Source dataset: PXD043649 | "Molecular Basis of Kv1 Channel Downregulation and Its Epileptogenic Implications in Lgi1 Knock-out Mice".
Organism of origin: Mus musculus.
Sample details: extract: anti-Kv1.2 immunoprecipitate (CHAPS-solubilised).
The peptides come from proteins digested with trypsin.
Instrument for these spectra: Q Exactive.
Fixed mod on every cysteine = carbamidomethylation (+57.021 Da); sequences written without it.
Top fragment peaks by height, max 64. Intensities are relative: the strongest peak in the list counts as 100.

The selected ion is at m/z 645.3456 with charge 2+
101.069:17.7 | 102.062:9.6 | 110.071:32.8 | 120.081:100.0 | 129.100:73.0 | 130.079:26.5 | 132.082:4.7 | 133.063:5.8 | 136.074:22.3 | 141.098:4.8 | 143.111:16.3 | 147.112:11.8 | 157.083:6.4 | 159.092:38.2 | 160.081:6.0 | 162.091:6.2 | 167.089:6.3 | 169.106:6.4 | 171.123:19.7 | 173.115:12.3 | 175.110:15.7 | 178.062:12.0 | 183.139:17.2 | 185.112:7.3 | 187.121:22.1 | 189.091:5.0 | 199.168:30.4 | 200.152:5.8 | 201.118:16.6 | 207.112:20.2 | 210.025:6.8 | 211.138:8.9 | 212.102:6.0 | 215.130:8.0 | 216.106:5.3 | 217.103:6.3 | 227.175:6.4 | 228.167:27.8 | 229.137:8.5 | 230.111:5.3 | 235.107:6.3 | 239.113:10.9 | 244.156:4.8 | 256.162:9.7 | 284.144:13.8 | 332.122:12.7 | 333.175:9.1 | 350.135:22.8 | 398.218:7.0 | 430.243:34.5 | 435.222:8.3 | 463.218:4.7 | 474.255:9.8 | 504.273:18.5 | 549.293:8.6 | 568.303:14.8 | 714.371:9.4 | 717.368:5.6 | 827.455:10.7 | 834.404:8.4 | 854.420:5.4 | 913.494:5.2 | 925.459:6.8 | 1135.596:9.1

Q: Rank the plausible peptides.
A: FSDIIFHPWK
Match confidence: 90%

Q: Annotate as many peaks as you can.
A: 120.081 is imm(F), 129.100 is y1-H2O, 159.092 is imm(W), 430.243 is y3, 110.071 is imm(H), 350.135 is b3, 207.112 is a2, 332.122 is b3-H2O, 147.112 is y1, 827.455 is y6, 714.371 is y5, 549.293 is y4-H2O, 435.222 is a4, 398.218 is internal IFH, 235.107 is b2, 463.218 is b4